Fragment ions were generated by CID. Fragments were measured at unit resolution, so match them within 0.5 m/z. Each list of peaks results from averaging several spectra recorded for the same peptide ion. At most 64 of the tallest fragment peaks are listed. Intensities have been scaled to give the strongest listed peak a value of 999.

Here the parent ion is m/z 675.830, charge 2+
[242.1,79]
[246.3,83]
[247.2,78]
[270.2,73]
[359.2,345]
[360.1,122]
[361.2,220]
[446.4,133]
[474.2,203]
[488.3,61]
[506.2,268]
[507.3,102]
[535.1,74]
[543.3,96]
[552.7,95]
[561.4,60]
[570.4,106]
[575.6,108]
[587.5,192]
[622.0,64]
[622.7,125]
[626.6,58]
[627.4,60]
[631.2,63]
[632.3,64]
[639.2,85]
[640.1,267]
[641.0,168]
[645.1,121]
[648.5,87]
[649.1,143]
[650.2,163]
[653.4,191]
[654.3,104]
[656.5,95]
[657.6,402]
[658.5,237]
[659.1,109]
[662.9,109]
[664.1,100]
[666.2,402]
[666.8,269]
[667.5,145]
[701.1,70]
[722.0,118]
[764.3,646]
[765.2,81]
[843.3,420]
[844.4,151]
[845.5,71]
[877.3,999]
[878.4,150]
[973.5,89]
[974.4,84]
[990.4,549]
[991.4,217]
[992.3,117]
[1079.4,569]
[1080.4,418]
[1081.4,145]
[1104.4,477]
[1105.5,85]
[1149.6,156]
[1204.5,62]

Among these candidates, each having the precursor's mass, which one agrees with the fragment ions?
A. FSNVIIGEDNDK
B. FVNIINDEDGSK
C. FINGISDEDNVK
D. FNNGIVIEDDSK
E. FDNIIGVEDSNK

Option B. Looking at matched b and y ions, we get 2 for A, 13 for B, 7 for C, 3 for D and 2 for E.

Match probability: 99%
Fragment assignments: 535.1 y5; 650.2 y6 +D; 764.3 y7 +N; 877.3 y8 +I; 990.4 y9 +I; 1104.4 y10 +N; 552.7 y10++; 361.2 b3 +FVN; 474.2 b4 +I; 1204.5 b11; 632.3 y6-H2O; 570.4 b5-NH3; 666.8 parent-H2O++; 765.2 y7 isotope; 878.4 y8 isotope; 991.4 y9 isotope; 1105.5 y10 isotope